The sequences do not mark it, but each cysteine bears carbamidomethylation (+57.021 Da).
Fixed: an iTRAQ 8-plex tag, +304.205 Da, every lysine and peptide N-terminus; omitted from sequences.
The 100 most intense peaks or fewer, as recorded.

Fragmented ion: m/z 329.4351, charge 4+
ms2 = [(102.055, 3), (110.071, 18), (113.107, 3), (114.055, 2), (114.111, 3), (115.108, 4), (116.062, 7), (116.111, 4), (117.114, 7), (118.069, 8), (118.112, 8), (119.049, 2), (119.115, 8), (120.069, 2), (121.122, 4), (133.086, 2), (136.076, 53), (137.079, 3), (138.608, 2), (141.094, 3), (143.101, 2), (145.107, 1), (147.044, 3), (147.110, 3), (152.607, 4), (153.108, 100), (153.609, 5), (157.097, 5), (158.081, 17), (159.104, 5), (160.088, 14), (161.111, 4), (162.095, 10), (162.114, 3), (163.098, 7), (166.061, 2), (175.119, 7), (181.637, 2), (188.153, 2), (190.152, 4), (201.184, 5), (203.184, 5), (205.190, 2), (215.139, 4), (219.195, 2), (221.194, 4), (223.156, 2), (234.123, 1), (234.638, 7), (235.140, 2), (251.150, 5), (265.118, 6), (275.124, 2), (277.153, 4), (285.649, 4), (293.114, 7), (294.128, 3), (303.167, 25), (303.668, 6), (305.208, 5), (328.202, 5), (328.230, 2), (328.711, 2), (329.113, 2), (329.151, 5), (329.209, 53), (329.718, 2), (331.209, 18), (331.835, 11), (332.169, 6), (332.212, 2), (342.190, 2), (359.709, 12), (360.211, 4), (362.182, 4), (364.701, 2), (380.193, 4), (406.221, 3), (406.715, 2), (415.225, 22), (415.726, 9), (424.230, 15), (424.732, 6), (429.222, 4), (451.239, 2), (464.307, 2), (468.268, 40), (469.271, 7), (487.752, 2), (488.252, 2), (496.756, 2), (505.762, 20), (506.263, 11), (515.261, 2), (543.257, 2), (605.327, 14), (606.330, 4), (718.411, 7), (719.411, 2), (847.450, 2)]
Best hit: YELHHGVR, 0.99
Modified residues: only the fixed ones; Theoretical neutral mass: 1313.7147 Da; Precursor error: -2.6 ppm; Backbone bonds with an ion: 5 of 7; Precursor neutral mass: 1313.711 Da; Residues the ladder does not order: Y1-E2, G6-V7
Peak annotations: 102.055 is E immonium; 110.071 is H immonium; 113.107 is reporter; 114.111 is reporter; 115.108 is reporter; 116.111 is reporter; 117.114 is reporter; 118.112 is reporter; 119.115 is reporter; 121.122 is reporter; 136.076 is Y immonium; 137.079 is Y immonium+i; 157.097 is int. GV; 175.119 is y1; 223.156 is int. LH-CO; 234.638 is y4^2; 235.140 is y4^2+i; 251.150 is int. LH; 275.124 is int. HH; 303.167 is y5^2; 303.668 is y5^2+i; 331.209 is y3; 332.212 is y3+i; 359.709 is y6^2; 360.211 is y6^2+i; 362.182 is int. ELH-H2O; 380.193 is int. ELH; 415.225 is b4-H2O^2; 415.726 is b4-H2O^2+i; 424.230 is b4^2; 424.732 is b4^2+i; 451.239 is y4-NH3; 605.327 is y5; 606.330 is y5+i; 718.411 is y6; 719.411 is y6+i

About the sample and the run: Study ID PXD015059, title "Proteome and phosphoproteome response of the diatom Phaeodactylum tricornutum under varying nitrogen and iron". Species sampled: Phaeodactylum tricornutum. The sample: material: cells. Protease used: trypsin. The measurements were made on LTQ Orbitrap Velos.